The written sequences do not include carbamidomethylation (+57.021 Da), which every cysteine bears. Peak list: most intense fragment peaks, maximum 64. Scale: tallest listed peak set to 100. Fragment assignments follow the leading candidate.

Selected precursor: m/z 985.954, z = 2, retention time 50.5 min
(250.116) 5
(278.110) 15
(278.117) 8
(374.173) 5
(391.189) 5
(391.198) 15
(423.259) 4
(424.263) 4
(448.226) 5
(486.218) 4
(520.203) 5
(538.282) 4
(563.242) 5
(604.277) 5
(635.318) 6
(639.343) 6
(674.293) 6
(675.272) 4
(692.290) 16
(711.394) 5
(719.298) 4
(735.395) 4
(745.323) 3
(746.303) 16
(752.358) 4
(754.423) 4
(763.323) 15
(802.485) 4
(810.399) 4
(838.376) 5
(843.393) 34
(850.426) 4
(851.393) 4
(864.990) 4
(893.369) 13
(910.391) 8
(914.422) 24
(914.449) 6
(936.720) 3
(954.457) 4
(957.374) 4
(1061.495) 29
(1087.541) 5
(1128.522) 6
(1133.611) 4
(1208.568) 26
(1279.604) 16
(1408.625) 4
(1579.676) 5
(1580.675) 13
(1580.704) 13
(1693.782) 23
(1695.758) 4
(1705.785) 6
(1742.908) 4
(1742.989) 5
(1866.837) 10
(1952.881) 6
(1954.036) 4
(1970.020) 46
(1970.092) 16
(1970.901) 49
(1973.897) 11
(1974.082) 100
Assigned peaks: 423.259 -> y3 +YLK; 538.282 -> y4 +D; 639.343 -> y5 +T; 843.393 -> y7 +GM(+15.99); 914.422 -> y8 +A; 1061.495 -> y9 +F; 1208.568 -> y10 +F; 1279.604 -> y11 +A; 1408.625 -> y12 +E; 1580.704 -> y14 +GD; 1693.782 -> y15 +L; 278.110 -> b2 +NY; 391.198 -> b3 +L; 448.226 -> b4 +G; 563.242 -> b5 +D; 692.290 -> b6 +E; 763.323 -> b7 +A; 910.391 -> b8 +F; 1128.522 -> b10 +FA; 850.426 -> y8-CH4SO; 838.376 -> y15-H2O(2+); 374.173 -> b3-NH3; 675.272 -> b6-NH3; 745.323 -> b7-H2O; 746.303 -> b7-NH3; 893.369 -> b8-NH3; 250.116 -> a2
Rank 1: NYLGDEAFFAGM(+15.99)TDYLK (99%)
Mods: oxidation on M12
Molecular formula: C90H127N19O29S
Calculated monoisotopic mass: 1969.8768 Da
Matched intensity: 45%
Bonds covered: 12 of 16
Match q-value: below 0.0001
Residues the ladder does not order: N1-Y2, G11-M12, Y15-K17

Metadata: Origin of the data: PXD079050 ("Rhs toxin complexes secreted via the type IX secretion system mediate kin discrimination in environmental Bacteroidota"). The sample was taken from Chryseobacterium nematophagum. Enzyme: trypsin. Instrument | timsTOF HT.